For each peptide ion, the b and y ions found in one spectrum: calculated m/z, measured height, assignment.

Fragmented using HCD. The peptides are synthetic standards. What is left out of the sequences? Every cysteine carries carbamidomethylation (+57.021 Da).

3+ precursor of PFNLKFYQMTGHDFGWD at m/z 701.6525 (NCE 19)
134.045	640	y1
245.128	199	b2
320.124	220	y2
359.171	78	b3
377.146	89	y3
455.745	17	b7^2+
472.255	73	b4
519.774	142	b8^2+
524.214	37	y4
533.208	25	y9^2+
585.294	97	b9^2+
600.350	43	b5
635.818	79	b10^2+
664.329	36	b11^2+
732.858	48	b12^2+
747.419	19	b6
752.304	19	y12^2+
790.372	123	b13^2+
816.351	57	y13^2+
833.321	76	y7
863.906	288	b14^2+
872.893	58	y14^2+
892.417	999	b15^2+
910.482	38	b7
929.914	353	y15^2+
934.369	132	y8
985.456	813	b16^2+
1003.449	168	y16^2+
1038.541	44	b8
1065.409	133	y9
1169.581	19	b9

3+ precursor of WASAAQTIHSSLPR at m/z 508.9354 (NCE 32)
175.119	360	y1
258.124	242	b2
272.172	230	y2
345.156	58	b3
348.693	270	y6^2+
385.256	101	y3
405.235	72	y7^2+
455.759	143	y8^2+
472.288	171	y4
519.788	177	y9^2+
555.307	433	y10^2+
559.320	667	y5
590.825	302	y11^2+
634.341	746	y12^2+
669.860	510	y13^2+
696.379	999	y6
809.463	339	y7
910.510	464	y8
1038.569	174	y9
1109.606	68	y10

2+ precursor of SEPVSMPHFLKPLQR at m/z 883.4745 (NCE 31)
175.119	66	y1
217.082	40	b2
303.178	11	y2
314.135	81	b3
413.203	35	b4
500.235	66	b5
513.314	237	y4
519.814	56	y8^2+
568.340	333	y9^2+
631.276	20	b6
633.861	68	y10^2+
641.409	75	y5
677.377	145	y11^2+
726.911	11	y12^2+
754.493	83	y6
775.437	999	y13^2+
865.387	62	b8
901.562	107	y7
1012.456	37	b9
1038.621	75	y8
1125.540	46	b10
1135.673	758	y9
1253.635	46	b11
1266.714	79	y10
1353.746	129	y11
1549.867	22	y13

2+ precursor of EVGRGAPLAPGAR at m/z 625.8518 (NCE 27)
175.119	344	y1
229.118	139	b2
400.230	148	y4
442.241	189	b4
561.331	999	y12^2+
681.404	276	y7
809.463	400	y9
851.473	403	b9
1005.548	150	b11
1076.585	212	b12

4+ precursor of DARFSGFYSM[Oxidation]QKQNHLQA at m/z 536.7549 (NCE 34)
187.071	124	b2
218.114	238	y2
289.140	22	b5^2+
317.651	23	b6^2+
331.198	74	y3
343.172	181	b3
455.219	16	y11^3+
468.257	64	y4
490.241	121	b4
504.242	44	y12^3+
557.277	131	y9^2+
577.273	131	b5
582.299	92	y5
600.793	355	y10^2+
601.282	260	y15^3+
605.274	71	b15^3+
634.294	999	b6
682.325	353	y11^2+
710.358	77	y6
755.859	42	y12^2+
781.363	420	b7
838.453	53	y7
944.426	33	b8
966.512	34	y8

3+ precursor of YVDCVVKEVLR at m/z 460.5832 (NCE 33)
175.119	193	y1
263.139	86	b2
288.203	71	y2
322.708	62	y5^2+
372.242	48	y6^2+
378.166	18	b3
387.271	146	y3
421.777	83	y7^2+
501.792	493	y8^2+
516.314	331	y4
538.197	16	b4
559.305	999	y9^2+
608.840	514	y10^2+
637.265	6	b5
644.409	524	y5
743.477	527	y6
842.546	189	y7
1002.576	38	y8
1117.603	21	y9

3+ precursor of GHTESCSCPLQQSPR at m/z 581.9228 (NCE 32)
175.119	34	y1
195.088	54	b2
256.609	11	b5^2+
272.172	94	y2
296.135	43	b3
308.164	18	y5^2+
336.624	51	b6^2+
359.204	156	y3
364.706	6	y6^2+
380.140	44	b7^2+
413.233	292	y7^2+
425.178	53	b4
460.155	27	b8^2+
487.262	314	y4
493.248	34	y8^2+
508.682	22	b9^2+
512.210	75	b5
615.321	598	y5
672.241	142	b6
728.405	165	y6
759.273	129	b7
825.458	999	y7
919.303	208	b8
985.488	38	y8
1072.520	17	y9
1129.440	32	b10
1257.499	6	b11

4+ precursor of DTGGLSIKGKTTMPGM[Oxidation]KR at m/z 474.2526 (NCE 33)
175.119	264	y1
217.082	310	b2
302.665	470	y5^2+
303.214	33	y2
368.186	71	y6^2+
450.249	42	y3
455.256	44	y12^3+
469.233	67	y8^2+
484.267	194	y13^3+
507.271	165	y4
521.962	78	y14^3+
533.281	66	y9^2+
540.969	142	y15^3+
559.976	764	y16^3+
561.792	110	y10^2+
593.659	53	y17^3+
604.324	999	y5
625.839	175	y11^2+
682.381	73	y12^2+
725.897	185	y13^2+
735.364	86	y6
836.412	53	y7
937.459	40	y8

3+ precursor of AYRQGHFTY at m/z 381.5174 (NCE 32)
182.081	679	y1
235.108	42	b2
283.129	161	y2
284.132	28	y4^2+
357.178	858	b6^2+
391.209	133	b3
430.712	163	b7^2+
454.722	31	y7^2+
481.236	40	b8^2+
519.267	63	b4
576.289	362	b5
713.348	999	b6

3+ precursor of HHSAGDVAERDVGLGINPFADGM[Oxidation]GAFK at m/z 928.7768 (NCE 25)
147.113	77	y1
275.125	999	b2
294.181	95	y2
422.240	42	y4
433.194	36	b4
588.263	47	b11^2+
605.243	108	b6
626.297	273	y6
722.850	103	b14^2+
741.324	67	y7
751.361	83	b15^2+
807.903	212	b16^2+
864.924	304	b17^2+
986.985	80	b19^2+
1022.503	56	b20^2+
1056.482	142	y10
1080.017	133	b21^2+
1090.544	101	y21^2+
1170.525	89	y11
1212.087	74	y24^2+
1255.603	712	y25^2+
1324.132	56	y26^2+
1340.630	75	y13

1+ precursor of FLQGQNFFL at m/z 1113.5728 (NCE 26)
261.160	97	b2
279.170	57	y2
389.218	233	b3
426.239	46	y3
446.240	137	b4
574.298	299	b5
668.340	73	y5
688.341	366	b6
725.362	106	y6
835.410	999	b7
853.420	285	y7
982.478	489	b8

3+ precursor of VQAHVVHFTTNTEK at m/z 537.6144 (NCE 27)
147.113	112	y1
228.134	243	b2
386.217	172	b7^2+
489.238	75	y8^2+
535.299	57	b5
592.294	63	y5
656.836	208	y11^2+
668.344	71	b12^2+
692.354	999	y12^2+
693.341	203	y6
732.865	72	b13^2+
756.384	160	y13^2+
771.426	73	b7
840.410	113	y7
977.469	109	y8
1076.537	100	y9
1175.605	63	y10